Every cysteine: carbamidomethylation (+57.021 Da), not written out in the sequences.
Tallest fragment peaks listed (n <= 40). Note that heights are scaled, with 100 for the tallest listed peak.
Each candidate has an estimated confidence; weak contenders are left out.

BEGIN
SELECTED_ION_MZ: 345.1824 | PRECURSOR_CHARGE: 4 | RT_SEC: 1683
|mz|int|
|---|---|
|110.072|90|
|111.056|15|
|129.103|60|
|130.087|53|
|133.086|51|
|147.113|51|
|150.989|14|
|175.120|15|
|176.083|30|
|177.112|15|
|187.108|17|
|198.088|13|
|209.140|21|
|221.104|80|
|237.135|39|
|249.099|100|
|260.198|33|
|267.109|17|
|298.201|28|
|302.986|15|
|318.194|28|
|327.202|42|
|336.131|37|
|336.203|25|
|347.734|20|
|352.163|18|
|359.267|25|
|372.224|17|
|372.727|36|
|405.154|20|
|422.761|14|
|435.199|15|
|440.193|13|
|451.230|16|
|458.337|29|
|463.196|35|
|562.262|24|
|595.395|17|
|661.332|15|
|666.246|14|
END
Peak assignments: imm(H) at 110.072; y1-H2O at 129.103; y1-NH3 at 130.087; y1 at 147.113; internal-VH-CO at 209.140; internal-VH at 237.135; b2-H2O at 249.099; y2 at 260.198; b2 at 267.109; y5++ at 298.201; b3-H2O at 336.131; internal-VHV at 336.203; y6++ at 347.734; internal-DVH at 352.163; y3 at 359.267; internal-HSSQ at 440.193; internal-DVHV at 451.230; y4 at 458.337; y5 at 595.395; b6-H2O at 666.246
Candidate peptides: {"Q[Deamidated]HSSQDVHVVLK": "fair, 65%", "QHSSQ[Deamidated]DVHVVLK": "speculative, 20%"}
Positional isomers that this scan does not fully resolve.

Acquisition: The analysed material came from Homo sapiens. enzyme=trypsin. Fragmented by HCD.